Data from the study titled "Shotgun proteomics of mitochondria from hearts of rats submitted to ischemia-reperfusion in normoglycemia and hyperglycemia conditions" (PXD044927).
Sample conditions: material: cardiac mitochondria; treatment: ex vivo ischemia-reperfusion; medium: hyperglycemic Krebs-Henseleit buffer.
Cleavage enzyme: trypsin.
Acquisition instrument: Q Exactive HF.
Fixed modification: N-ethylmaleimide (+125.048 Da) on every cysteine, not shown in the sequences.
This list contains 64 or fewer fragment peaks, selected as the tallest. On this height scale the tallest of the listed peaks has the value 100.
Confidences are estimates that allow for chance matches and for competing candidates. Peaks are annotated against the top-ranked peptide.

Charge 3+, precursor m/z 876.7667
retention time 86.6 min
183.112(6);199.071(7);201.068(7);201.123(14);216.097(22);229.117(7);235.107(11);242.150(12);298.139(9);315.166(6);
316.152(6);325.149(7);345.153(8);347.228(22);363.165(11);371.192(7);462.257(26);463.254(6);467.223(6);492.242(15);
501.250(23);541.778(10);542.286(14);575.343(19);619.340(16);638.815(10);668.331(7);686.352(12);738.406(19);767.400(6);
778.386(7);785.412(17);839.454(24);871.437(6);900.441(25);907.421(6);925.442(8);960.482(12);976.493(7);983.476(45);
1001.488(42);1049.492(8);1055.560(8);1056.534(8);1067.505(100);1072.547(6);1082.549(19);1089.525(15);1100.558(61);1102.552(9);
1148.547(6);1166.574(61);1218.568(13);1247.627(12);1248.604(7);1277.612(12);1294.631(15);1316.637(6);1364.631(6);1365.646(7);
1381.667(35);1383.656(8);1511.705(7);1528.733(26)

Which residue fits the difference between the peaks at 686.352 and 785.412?
The gap amounts to 99.060; the matching residue is valine (V) at residue mass 99.068.

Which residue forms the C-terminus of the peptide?
Lysine [K].

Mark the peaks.
347.23 y3 +SLK, 462.26 y4 +D, 575.34 y5 +L, 738.41 y6 +Y, 839.45 y7 +T, 1067.51 y8 +C, 1166.57 y9 +V, 1294.63 y10 +Q, 1381.67 y11 +S, 1528.73 y12 +F, 542.29 b5, 686.35 b7 +GS, 785.41 b8 +V, 900.44 b9 +D, 1001.49 b10 +T, 501.25 b10 2+, 1100.56 b11 +V, 1247.63 b12 +F, 1049.49 y8-H2O, 1277.61 y10-NH3, 638.82 y10-H2O 2+, 1364.63 y11-NH3, 1511.71 y12-NH3, 668.33 b7-H2O, 767.40 b8-H2O, 983.48 b10-H2O, 492.24 b10-H2O 2+, 1082.55 b11-H2O, 541.78 b11-H2O 2+, 1316.64 b13-H2O, 183.11 int. TV-H2O, 201.12 int. TV, 216.10 int. SQ, 229.12 int. LD, 235.11 int. FS, 298.14 int. VDT-H2O, 315.17 int. SQV, 316.15 int. VDT, 345.15 int. FSQ-H2O, 363.17 int. FSQ, 1365.65 y11-NH3 M+1

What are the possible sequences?
KVNAEGSVDTVFSQVCTYLDSLK, 99%

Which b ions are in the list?
b5, b7, b8, b9, b10, b11 and b12.

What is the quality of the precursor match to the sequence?
From the calculated m/z, 876.7669, an error of -0.2 ppm follows.